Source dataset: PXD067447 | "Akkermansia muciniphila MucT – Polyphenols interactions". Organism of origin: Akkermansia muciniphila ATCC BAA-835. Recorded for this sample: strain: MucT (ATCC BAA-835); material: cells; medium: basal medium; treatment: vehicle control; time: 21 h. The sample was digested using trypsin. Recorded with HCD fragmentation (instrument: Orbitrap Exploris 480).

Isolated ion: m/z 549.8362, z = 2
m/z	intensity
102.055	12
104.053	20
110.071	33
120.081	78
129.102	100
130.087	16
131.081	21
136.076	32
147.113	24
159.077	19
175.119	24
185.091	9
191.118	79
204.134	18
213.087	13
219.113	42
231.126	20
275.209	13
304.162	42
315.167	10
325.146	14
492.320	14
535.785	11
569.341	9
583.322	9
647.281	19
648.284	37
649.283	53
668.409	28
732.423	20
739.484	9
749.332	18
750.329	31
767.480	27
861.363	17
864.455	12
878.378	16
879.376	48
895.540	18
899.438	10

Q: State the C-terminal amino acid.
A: K = lysine.

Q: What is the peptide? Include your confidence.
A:
1. DRLALVVQGK | secure

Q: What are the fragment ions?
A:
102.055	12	?
104.053	20	?
110.071	33	?
120.081	78	?
129.102	100	y1-H2O
130.087	16	y1-NH3
131.081	21	?
136.076	32	?
147.113	24	y1
159.077	19	?
175.119	24	?
185.091	9	?
191.118	79	?
204.134	18	y2
213.087	13	?
219.113	42	?
231.126	20	?
275.209	13	?
304.162	42	?
315.167	10	y3-NH3
325.146	14	?
492.320	14	y9^2+
535.785	11	?
569.341	9	b5
583.322	9	?
647.281	19	?
648.284	37	?
649.283	53	?
668.409	28	b6
732.423	20	?
739.484	9	a7
749.332	18	?
750.329	31	?
767.480	27	b7
861.363	17	?
864.455	12	?
878.378	16	?
879.376	48	?
895.540	18	b8
899.438	10	?

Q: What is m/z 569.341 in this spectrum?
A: mz=569.341; ion=b5; description=the first 5 residues (DRLAL), charge 1+

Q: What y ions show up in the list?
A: y1, y2 and y9.